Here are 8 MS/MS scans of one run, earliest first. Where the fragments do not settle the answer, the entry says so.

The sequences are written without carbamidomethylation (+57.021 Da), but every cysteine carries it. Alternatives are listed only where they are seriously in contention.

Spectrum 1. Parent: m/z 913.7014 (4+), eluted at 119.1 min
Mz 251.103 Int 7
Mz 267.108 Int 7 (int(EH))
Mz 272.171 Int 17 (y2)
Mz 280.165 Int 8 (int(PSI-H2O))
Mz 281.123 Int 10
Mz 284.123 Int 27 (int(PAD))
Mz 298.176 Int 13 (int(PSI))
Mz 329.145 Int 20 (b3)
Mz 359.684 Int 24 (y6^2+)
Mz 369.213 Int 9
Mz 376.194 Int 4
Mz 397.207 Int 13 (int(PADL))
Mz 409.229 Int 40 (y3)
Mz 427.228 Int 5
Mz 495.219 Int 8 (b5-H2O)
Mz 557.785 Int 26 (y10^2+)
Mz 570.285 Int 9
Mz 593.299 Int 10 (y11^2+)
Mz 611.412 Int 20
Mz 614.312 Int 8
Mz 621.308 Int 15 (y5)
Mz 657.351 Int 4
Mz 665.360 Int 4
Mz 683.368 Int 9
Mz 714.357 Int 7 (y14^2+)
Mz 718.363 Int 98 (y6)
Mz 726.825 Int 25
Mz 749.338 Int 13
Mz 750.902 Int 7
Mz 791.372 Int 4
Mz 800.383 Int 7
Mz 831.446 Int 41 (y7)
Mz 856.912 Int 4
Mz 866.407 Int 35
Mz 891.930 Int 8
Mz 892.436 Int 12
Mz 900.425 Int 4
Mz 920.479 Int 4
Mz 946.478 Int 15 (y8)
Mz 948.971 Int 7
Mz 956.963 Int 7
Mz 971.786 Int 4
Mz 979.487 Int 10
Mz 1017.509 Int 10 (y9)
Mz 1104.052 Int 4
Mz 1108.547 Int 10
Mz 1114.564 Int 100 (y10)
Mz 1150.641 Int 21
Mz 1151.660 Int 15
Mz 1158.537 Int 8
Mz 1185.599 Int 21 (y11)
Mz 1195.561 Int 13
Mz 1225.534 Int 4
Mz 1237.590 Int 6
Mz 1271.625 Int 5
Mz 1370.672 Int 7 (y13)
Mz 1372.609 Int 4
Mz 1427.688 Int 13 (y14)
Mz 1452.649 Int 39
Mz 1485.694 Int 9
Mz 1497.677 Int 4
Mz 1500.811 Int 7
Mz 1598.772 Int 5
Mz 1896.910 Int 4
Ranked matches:
1. DVNPSILFSSQQEHQDTLALGGQAPADLPPDHPR at M+1, 0.85
2. anything else, 0.15
Formula: C158H244N46O54

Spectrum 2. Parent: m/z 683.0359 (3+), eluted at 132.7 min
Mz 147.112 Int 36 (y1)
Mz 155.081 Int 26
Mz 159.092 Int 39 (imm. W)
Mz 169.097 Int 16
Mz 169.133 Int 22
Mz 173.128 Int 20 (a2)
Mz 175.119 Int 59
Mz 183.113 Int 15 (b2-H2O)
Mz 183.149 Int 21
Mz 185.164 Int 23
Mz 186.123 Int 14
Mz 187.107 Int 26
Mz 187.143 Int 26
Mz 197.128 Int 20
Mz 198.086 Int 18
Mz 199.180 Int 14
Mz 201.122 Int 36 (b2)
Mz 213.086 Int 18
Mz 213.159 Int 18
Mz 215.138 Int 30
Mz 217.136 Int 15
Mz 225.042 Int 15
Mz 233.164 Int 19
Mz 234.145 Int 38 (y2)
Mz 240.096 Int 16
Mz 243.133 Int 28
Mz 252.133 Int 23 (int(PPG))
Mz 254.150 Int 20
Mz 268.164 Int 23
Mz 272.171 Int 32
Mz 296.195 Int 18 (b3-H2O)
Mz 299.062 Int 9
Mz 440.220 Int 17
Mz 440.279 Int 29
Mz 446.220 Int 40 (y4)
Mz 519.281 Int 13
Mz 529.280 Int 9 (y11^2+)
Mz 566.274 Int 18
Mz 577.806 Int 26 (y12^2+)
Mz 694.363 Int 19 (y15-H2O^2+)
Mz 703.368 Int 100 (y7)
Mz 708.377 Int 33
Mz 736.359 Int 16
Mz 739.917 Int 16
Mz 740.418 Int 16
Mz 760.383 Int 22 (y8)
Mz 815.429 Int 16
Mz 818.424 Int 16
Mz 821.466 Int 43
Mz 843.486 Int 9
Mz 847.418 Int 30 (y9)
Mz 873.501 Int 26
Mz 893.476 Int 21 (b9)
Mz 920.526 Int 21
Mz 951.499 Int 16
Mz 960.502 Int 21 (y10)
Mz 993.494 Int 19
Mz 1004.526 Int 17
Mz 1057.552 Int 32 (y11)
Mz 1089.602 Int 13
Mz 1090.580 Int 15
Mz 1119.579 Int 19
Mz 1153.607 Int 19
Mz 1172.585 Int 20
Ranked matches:
1. LSLWAAPPGPPLSGGLSPDSK, 0.99
Formula: C94H147N23O28

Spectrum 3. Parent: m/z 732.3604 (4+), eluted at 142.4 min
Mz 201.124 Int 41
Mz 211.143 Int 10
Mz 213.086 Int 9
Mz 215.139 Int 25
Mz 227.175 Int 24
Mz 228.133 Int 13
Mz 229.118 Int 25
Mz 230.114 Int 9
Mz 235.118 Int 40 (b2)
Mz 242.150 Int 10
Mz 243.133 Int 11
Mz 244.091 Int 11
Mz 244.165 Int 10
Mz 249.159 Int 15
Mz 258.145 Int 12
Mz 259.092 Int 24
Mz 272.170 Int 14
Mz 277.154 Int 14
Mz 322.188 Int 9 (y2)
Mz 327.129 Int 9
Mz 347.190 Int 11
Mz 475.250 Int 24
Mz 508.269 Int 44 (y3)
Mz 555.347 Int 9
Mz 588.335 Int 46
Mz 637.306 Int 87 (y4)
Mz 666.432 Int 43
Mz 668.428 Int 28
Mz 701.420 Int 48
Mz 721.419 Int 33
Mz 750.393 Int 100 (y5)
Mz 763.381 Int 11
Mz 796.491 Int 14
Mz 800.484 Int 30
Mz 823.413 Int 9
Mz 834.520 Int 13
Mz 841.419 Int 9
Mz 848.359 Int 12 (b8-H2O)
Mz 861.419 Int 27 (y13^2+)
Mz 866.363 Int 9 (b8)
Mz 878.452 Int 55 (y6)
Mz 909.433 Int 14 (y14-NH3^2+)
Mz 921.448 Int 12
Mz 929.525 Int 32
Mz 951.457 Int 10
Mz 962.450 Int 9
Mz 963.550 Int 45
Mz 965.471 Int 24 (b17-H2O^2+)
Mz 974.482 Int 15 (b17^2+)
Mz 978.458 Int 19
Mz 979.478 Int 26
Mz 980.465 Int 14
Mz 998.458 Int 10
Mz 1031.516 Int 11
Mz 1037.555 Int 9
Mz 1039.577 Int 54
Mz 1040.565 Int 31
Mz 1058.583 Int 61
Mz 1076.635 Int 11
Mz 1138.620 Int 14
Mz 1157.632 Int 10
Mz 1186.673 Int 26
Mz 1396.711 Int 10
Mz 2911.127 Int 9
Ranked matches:
1. HPN(+0.98)GTQETILLNHTFNETQIEWFR, 0.75
2. anything else, 0.25

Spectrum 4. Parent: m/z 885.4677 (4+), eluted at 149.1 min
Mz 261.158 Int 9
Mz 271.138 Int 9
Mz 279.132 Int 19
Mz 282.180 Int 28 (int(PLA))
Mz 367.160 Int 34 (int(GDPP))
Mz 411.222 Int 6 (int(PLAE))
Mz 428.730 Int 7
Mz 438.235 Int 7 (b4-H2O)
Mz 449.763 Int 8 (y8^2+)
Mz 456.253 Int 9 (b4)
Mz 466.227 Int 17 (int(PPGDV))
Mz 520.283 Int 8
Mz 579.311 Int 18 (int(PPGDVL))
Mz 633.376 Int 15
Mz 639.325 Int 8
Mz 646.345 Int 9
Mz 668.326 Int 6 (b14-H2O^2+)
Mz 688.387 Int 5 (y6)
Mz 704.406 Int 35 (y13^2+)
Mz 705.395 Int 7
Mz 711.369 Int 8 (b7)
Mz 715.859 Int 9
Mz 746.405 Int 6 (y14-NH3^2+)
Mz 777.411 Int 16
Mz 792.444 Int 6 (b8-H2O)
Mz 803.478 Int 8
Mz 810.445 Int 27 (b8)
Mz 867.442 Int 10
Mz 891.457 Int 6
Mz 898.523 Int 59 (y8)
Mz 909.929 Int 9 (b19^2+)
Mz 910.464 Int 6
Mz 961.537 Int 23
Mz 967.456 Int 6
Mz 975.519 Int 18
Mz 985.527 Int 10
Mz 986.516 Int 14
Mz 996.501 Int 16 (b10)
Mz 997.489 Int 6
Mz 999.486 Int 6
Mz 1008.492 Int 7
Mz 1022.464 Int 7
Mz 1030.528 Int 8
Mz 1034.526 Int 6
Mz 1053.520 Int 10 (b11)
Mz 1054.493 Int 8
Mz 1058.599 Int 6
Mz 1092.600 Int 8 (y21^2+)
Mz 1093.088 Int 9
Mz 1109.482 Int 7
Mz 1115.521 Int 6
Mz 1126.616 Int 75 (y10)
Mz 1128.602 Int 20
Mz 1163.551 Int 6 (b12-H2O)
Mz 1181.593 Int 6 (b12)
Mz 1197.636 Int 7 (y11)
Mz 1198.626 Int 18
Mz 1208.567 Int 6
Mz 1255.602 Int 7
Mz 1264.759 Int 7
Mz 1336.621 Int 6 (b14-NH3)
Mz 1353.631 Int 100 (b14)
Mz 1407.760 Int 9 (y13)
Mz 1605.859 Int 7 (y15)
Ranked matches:
1. EAVRPSAVGEGQGDPPGDVLPTPLAPMPLAEVELK at M+2, 0.90
Formula: C156H254N40O51S

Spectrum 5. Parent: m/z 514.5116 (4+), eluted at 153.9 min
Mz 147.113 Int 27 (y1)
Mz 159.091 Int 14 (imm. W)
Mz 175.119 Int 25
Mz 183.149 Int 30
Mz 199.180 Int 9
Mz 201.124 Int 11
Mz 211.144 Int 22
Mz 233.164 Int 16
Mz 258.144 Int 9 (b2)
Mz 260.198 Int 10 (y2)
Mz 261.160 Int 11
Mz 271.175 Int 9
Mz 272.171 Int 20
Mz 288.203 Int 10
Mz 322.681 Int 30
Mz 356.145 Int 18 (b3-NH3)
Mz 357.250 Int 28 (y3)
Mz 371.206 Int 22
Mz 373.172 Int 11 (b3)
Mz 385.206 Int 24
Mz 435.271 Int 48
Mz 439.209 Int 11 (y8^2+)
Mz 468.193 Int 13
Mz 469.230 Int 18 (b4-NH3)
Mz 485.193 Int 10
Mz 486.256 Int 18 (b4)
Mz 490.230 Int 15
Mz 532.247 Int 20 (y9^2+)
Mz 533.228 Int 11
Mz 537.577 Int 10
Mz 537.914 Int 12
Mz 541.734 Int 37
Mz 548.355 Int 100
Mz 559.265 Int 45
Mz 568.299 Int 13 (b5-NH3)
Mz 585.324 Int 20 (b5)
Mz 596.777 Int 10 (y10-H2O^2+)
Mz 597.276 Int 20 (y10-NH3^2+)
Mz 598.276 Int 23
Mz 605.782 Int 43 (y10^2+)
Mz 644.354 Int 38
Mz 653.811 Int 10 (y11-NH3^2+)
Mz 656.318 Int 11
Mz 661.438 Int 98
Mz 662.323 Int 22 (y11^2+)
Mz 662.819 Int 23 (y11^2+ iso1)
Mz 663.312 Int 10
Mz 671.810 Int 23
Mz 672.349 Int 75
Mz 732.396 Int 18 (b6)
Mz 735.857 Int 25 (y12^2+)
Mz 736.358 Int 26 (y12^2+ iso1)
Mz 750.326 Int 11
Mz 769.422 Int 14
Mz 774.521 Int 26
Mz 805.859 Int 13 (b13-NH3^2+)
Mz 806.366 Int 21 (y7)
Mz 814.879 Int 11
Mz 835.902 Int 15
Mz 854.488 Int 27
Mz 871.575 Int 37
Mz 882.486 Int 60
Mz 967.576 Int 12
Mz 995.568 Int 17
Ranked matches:
1. KEDLVFIFWAPENAPLK with a calcium ion in place of two protons (+37.947 Da); the site is not settled, 0.90

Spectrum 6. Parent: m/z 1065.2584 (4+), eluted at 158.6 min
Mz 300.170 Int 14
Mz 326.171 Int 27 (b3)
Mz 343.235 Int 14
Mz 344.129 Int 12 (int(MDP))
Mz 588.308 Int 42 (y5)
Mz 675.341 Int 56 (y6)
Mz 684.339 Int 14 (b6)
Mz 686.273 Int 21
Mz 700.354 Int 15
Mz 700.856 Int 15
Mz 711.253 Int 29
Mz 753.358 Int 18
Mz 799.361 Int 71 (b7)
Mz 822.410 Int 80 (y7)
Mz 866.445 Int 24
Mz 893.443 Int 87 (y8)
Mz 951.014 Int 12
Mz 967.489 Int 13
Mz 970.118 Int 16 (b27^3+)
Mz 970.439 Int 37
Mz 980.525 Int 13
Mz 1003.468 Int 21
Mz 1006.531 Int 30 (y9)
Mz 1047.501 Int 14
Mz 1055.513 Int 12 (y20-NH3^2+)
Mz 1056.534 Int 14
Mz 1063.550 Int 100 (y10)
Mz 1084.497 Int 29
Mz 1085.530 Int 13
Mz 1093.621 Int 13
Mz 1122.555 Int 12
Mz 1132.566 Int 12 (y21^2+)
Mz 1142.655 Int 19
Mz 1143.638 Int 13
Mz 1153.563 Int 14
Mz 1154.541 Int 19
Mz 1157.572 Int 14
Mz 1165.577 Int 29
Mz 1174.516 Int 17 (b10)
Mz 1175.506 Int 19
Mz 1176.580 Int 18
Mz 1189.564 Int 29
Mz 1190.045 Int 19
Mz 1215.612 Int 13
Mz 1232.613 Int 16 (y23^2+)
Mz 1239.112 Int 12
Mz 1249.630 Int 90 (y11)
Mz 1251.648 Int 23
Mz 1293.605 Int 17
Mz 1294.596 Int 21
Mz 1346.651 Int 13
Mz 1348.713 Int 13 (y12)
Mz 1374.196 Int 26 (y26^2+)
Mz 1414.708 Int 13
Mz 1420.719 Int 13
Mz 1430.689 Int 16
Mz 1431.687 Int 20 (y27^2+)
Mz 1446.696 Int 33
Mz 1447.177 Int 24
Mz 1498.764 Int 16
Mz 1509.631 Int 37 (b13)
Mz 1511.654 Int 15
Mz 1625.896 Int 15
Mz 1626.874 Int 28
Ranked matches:
1. IPDLNMDPYDGYDPSVLSHVLEGHGDAVWGLAFSPTSQR at M+2, 0.90
Formula: C190H279N49O61S

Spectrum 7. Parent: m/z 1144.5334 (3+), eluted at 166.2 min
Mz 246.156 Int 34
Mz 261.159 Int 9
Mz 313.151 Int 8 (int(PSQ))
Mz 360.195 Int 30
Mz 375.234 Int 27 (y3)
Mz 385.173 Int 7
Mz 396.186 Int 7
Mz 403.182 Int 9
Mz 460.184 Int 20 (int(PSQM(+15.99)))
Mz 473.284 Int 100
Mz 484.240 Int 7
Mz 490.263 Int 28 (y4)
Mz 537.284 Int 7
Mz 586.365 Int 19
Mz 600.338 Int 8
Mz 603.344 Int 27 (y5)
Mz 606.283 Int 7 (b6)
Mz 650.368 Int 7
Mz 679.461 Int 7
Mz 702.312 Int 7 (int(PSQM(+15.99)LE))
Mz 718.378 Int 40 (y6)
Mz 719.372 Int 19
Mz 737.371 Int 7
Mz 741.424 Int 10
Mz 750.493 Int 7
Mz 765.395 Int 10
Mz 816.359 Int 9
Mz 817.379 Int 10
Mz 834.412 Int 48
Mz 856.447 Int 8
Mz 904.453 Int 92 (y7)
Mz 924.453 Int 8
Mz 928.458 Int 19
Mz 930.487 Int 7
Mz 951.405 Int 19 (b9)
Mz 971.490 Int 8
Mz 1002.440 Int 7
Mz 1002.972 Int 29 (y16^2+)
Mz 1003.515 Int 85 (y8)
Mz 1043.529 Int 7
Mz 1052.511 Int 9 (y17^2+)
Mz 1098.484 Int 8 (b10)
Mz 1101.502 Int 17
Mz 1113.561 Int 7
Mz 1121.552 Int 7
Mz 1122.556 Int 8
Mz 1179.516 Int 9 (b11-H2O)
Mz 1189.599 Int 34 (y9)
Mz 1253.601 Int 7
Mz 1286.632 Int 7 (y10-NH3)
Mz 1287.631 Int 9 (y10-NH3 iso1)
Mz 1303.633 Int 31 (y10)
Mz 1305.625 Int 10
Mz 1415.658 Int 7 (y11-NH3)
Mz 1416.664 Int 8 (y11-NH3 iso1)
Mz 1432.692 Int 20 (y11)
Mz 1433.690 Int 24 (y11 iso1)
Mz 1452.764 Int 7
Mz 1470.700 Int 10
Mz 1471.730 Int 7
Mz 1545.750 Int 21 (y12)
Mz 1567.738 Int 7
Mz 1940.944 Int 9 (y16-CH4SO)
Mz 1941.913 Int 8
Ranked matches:
1. FSGTNVETDFVEVPSQM(+15.99)LENWVWDIDSLR at M+2, 0.98
Formula: C153H225N37O51S

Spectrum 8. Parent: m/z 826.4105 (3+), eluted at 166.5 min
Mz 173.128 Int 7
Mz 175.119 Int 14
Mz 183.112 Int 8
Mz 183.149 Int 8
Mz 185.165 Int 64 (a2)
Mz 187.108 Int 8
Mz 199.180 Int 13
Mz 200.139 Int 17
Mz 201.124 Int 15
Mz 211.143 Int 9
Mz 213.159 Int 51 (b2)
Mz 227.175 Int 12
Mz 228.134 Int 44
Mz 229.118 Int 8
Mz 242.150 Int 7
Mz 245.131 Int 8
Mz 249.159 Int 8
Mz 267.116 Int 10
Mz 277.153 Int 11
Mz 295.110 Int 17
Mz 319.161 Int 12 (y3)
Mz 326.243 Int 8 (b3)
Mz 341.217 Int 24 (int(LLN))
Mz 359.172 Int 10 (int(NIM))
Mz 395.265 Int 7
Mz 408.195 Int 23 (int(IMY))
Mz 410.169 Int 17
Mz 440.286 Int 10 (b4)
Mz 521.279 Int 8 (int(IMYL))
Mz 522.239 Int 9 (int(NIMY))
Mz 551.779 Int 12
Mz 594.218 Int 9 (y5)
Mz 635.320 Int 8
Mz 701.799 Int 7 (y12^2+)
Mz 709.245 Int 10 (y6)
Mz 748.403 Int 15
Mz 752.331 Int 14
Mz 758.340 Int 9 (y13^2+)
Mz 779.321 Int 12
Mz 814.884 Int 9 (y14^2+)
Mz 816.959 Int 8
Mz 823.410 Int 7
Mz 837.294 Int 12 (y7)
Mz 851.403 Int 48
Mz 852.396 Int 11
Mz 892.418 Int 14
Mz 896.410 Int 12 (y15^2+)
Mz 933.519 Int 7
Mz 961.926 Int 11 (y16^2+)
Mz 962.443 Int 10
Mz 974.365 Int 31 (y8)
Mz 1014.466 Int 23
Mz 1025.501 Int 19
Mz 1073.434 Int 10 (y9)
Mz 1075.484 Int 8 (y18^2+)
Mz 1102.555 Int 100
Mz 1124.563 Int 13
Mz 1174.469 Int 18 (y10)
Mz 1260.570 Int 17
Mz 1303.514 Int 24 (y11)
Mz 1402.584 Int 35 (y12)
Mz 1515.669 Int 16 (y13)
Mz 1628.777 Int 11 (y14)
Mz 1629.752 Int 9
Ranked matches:
1. VLLNIMYLIVETVHQDCDGDK at M+2, 0.75
2. VLLN(+0.98)IMYLIVETVHQDCDGDK at M+1, 0.15
The 1 Da shift has two readings: isotope or deamidation.

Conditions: The sample originates from Mus musculus. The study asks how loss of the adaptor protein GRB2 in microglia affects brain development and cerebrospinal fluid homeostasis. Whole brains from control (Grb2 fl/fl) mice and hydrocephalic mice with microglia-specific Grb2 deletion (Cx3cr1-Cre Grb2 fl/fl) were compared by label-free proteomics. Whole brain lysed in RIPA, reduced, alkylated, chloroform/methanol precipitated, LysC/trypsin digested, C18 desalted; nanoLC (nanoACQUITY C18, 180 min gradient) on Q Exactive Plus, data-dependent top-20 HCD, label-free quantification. Conditions of this sample: material: whole brain; genotype: wild type (Grb2 fl/fl control). Protease: trypsin. Instrument: Q Exactive Plus; fragmentation: HCD.